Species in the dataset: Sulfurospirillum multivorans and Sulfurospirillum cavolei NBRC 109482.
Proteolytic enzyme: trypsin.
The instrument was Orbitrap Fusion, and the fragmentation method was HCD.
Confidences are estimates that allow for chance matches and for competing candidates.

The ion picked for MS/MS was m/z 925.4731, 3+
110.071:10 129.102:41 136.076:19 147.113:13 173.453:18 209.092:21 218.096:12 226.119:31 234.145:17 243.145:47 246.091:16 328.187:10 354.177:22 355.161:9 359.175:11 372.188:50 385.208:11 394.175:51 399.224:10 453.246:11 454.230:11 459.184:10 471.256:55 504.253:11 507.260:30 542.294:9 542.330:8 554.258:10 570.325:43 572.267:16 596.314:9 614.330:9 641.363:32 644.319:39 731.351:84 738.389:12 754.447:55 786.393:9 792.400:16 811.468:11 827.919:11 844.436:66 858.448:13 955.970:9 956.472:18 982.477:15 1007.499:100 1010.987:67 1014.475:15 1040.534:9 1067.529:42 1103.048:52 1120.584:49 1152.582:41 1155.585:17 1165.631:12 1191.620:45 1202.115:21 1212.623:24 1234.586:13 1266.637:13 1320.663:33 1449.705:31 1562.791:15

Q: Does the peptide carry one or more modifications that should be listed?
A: Yes, it bears carbamidomethylation on C24.

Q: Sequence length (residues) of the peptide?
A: Residues: 26.

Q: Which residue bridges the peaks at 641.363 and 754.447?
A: Difference 113.084, in line with leucine or isoleucine (L/I) (residue mass 113.084).

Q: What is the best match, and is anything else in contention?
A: NKEVVALGGGDTALEEALYLSHIC[Carbamidomethyl]SK
Confidence in the match: near certain

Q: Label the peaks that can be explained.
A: y1 147.113, y2 234.145, y3 394.175, y4 507.260, y5 644.319, y6 731.351, y7 844.436, y8 1007.499, y8 2+ 504.253, y9 1120.584, y10 1191.620, y10 2+ 596.314, y11 1320.663, y12 1449.705, y13 1562.791, y18 2+ 982.477, y19 2+ 1010.987, y20 2+ 1067.529, y21 2+ 1103.048, y22 2+ 1152.582, y23 2+ 1202.115, y24 2+ 1266.637, b2 243.145, b3 372.188, b4 471.256, b5 570.325, b6 641.363, b7 754.447, b8 811.468, b11 1040.534, b13 1212.623, b16 2+ 792.400, b17 2+ 827.919, y1-H2O 129.102, b2-NH3 226.119, b3-H2O 354.177, b3-NH3 355.161, b4-H2O 453.246, b4-NH3 454.230, a5 542.330, int(EVV) 328.187, int(EVVA) 399.224, imm H 110.071, imm Y 136.076

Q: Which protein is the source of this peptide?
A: Thioredoxin reductase (trxB, A0AA86DYC2, Sulfurospirillum multivorans), residues 144 to 169.

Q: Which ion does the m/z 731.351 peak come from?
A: The m/z 731.351 peak is y6, meaning the last 6 residues (SHICSK), charge 1+.

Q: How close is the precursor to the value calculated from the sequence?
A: Theory gives m/z 925.4725; the error is then +0.7 ppm.

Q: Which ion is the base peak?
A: The annotation at m/z 1007.499 is y8, which stands for the last 8 residues (YLSHICSK), charge 1+.